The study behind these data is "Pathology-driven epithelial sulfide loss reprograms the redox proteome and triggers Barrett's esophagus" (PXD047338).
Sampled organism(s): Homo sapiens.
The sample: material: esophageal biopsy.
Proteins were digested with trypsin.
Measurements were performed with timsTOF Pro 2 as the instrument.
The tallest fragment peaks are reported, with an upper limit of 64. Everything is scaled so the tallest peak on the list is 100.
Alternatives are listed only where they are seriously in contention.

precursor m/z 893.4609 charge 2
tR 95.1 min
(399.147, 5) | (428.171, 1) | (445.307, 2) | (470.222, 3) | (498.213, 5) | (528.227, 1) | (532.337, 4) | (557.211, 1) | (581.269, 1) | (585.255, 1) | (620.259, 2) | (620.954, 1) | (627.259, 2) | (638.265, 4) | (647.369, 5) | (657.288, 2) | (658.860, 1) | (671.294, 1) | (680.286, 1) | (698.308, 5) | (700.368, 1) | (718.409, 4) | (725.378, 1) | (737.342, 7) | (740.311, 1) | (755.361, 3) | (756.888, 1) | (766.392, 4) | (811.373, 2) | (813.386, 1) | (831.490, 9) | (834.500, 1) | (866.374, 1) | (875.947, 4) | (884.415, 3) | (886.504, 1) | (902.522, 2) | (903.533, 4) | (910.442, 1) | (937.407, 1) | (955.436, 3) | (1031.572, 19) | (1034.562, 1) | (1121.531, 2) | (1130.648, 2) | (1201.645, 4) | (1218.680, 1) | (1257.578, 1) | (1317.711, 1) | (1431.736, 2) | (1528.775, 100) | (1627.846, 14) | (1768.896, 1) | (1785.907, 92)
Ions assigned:
ion	m/z
y15	1528.775
y10	1031.572
y16	1627.846
y8	831.490
b8-H2O	737.342
y6	647.369
y7	718.409
y5	532.337
b9	884.415
b8	755.361
b10	955.436
b5	470.222
internal PDDAVE	627.259
y14	1431.736
b12-H2O	1121.531
y11	1130.648
y4	445.307
y9	902.522
y13++	658.860
b6	585.255
b9-H2O	866.374
Peptide candidates:
1. GTVPDDAVEALADSLGKK (firm)
Elemental formula: C76H128N20O29
Monoisotopic mass: 1784.9156 Da
Matched intensity: 54%
Bonds covered: 13 of 17
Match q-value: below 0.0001
Source protein: Calpastatin (CAST, P20810)
Organism: Homo sapiens
Order taken from the database: G1-T2, L15-K18